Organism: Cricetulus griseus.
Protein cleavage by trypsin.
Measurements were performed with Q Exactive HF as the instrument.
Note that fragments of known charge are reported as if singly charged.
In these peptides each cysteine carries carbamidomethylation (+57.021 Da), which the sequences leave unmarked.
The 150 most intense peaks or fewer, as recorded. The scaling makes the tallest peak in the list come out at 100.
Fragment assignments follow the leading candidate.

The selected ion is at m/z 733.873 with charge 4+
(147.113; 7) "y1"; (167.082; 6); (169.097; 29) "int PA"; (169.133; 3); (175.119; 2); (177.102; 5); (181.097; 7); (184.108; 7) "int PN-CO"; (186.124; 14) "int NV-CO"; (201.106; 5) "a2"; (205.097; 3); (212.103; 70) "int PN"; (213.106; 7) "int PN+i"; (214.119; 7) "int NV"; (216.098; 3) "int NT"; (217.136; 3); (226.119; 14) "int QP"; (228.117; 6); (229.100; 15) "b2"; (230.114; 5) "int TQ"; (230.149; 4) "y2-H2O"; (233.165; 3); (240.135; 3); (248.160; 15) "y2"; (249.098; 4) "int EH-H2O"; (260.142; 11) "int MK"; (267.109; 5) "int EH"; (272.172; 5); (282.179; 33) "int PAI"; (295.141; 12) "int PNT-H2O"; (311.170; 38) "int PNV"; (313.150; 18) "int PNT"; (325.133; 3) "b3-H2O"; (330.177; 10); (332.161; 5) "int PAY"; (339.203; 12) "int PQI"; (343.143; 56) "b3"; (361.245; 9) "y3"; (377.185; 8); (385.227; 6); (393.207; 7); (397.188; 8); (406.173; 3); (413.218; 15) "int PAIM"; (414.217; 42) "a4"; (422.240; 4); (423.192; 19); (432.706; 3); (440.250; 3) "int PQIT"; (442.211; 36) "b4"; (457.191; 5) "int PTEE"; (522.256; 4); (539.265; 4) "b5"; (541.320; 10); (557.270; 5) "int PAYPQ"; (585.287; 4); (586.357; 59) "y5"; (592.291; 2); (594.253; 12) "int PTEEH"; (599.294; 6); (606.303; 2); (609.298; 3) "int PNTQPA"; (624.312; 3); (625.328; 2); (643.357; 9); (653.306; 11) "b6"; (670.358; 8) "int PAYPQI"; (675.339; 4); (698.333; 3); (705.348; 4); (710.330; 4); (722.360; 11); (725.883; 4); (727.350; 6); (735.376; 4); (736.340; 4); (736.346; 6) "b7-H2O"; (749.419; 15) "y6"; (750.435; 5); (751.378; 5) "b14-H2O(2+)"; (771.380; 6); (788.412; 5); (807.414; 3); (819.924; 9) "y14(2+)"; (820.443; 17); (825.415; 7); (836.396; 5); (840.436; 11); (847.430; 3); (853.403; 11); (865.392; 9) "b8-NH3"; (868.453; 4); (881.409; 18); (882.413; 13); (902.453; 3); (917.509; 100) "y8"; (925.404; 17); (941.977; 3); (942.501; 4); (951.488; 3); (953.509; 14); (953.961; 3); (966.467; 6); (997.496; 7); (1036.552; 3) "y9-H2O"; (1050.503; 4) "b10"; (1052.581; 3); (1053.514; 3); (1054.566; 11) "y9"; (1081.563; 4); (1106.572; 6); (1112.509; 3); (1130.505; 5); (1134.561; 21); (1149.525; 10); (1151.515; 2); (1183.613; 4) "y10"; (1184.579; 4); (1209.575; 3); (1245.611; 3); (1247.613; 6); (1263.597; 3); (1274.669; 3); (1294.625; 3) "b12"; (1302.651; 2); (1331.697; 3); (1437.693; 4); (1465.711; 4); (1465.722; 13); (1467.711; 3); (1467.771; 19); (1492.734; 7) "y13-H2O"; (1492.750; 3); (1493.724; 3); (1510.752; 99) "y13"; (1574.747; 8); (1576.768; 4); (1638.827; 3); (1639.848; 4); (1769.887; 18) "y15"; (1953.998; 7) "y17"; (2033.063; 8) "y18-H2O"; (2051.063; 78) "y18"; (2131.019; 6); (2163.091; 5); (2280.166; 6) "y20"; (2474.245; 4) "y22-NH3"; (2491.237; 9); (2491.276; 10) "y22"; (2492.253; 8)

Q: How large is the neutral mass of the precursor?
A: 2931.463 Da, calculated as (m/z − 1.00728) × 4.

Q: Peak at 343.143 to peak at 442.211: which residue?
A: Between the peaks lies a gap of 99.068, matching valine (V), for which the residue mass is 99.068.

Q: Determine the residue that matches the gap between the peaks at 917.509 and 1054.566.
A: The peaks are 137.057 apart, matching histidine (H) with residue mass 137.059.

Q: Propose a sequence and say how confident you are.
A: MPNVPNTQPAIMKPTEEHPAYPQITK
Match probability: 0.99